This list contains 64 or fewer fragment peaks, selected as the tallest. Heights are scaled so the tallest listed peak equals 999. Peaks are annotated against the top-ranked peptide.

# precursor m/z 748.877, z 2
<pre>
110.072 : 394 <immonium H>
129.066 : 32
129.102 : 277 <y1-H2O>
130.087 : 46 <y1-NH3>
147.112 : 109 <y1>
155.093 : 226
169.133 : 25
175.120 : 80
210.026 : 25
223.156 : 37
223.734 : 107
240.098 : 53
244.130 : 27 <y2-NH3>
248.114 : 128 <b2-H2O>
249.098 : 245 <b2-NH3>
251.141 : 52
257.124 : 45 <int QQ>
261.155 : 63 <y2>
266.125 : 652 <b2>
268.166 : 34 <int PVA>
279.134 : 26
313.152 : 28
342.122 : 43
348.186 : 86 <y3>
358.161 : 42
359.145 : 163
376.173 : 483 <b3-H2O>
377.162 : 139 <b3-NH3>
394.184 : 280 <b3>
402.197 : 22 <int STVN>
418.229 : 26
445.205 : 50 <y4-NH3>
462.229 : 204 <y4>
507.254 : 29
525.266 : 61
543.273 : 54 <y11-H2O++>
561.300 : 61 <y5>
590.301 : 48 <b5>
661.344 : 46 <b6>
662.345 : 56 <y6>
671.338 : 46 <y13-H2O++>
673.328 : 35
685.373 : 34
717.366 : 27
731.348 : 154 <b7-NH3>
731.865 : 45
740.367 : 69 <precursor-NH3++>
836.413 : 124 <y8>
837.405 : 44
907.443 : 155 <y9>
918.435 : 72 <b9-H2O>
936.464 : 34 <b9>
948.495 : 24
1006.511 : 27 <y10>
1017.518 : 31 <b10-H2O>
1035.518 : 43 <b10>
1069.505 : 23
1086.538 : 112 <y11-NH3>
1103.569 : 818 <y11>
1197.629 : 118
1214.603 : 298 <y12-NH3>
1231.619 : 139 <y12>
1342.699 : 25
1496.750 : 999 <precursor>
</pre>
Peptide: HQQPVASSTVNSNK
Probability: 99%
Modifications: none
Formula: C61H101N21O23
Matched intensity: 82%
Bond coverage: 11 of 13
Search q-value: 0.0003
Source protein: Serine/threonine-protein kinase STE20 (STE20, Q03497)
Protein positions: 181-194
Taxon: Saccharomyces cerevisiae

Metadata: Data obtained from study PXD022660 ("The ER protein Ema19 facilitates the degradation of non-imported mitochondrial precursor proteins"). Organisms in this study: Chlamydomonas reinhardtii and Saccharomyces cerevisiae. Sample conditions: material: cell lysate; medium: full medium with 2% glucose; extract: GFP-Trap co-immunoprecipitation, on-bead tryptic digest. enzyme=trypsin. Spectrometer: Q Exactive HF. Where isotope peaks gave a fragment's charge, it was converted to its singly charged m/z.